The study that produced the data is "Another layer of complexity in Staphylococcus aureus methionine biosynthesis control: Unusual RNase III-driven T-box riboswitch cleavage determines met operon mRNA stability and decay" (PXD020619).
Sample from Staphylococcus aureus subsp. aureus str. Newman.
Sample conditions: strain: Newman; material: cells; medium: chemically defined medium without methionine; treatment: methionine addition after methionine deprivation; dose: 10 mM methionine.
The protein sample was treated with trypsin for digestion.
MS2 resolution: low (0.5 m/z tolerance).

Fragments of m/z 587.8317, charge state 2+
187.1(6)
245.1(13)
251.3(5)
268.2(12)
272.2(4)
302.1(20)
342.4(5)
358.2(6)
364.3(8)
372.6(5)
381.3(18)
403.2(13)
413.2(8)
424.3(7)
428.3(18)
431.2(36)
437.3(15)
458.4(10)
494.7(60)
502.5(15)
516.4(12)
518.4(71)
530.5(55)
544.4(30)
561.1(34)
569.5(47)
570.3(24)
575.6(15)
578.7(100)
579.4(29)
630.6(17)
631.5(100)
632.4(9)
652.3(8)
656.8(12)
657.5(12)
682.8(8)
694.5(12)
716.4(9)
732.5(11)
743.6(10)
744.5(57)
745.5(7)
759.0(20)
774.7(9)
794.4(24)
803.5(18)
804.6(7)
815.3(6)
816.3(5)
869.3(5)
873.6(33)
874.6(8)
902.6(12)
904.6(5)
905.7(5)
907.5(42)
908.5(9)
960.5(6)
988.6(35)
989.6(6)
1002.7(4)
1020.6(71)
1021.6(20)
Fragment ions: y2 at 268.2; y3 at 381.3; y4 at 518.4; y5 at 631.5; y6 at 744.5; y7 at 873.6; y7^2+ at 437.3; y8 at 988.6; y8^2+ at 494.7; y9^2+ at 530.5; b2 at 187.1; b3 at 302.1; b4 at 431.2; b5 at 544.4; b6 at 657.5; b7 at 794.4; b8 at 907.5; b9 at 1020.6; y2-NH3 at 251.3; y3-NH3 at 364.3; b4-H2O at 413.2; b9-H2O at 1002.7; a4 at 403.2; precursor-H2O^2+ at 578.7; y5 isotope at 632.4; y6 isotope at 745.5; y7 isotope at 874.6; b8 isotope at 908.5; y8 isotope at 989.6; b9 isotope at 1021.6
Call: DADEILHLIK(+8.01)
Assignment confidence: high, 99%
PTMs: a heavy SILAC label on K10; Explained intensity: 67%; Source protein: UPF0358 protein NWMN_0977 (NWMN_0977, A6QFW7); Location: 18-27; Species: Staphylococcus aureus; Observed mass: 1173.649 Da; Residues whose order the peaks leave open: none